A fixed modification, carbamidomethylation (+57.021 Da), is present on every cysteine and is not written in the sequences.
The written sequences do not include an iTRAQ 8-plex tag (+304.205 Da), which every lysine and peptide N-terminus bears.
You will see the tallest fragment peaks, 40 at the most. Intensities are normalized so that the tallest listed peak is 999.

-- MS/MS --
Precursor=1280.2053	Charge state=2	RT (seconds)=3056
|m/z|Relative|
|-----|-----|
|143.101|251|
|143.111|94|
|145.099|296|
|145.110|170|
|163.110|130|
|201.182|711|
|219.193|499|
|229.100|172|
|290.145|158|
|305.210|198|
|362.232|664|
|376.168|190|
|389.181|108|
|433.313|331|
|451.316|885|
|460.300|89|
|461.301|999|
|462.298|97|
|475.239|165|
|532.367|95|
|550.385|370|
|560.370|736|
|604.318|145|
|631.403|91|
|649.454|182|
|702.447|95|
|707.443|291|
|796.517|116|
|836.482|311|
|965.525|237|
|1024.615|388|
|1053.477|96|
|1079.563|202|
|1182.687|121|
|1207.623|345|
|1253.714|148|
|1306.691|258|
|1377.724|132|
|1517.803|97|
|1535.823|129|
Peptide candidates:
#1 GVVFEENQVAGTPMFVVK (very strong, 99%)
Intensity explained: 71%
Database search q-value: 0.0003
Observed mass: 2558.396 Da
Stretches of unproven order: G11-T12, P13-M14
Peak assignments: 451.316 y1 | 550.385 y2 | 649.454 y3 | 796.517 y4 | 1024.615 y6 | 1182.687 y8 | 1253.714 y9 | 362.232 b1 | 461.301 b2 | 560.370 b3 | 707.443 b4 | 836.482 b5 | 965.525 b6 | 1079.563 b7 | 1207.623 b8 | 1306.691 b9 | 1377.724 b10 | 1517.803 b12-H2O | 433.313 a2 | 532.367 a3 | 229.100 PM internal | 376.168 PMF internal | 475.239 PMFV internal | 305.210 cleaved tag

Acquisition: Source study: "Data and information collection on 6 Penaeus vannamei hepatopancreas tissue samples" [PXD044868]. In terms of species, the sample is from Penaeus vannamei. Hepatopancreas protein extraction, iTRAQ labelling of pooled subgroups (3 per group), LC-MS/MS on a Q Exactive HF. Sample conditions: material: hepatopancreas; treatment: white spot syndrome virus infection; time: 12 h post infection. Protease used: trypsin. Run on Q Exactive HF.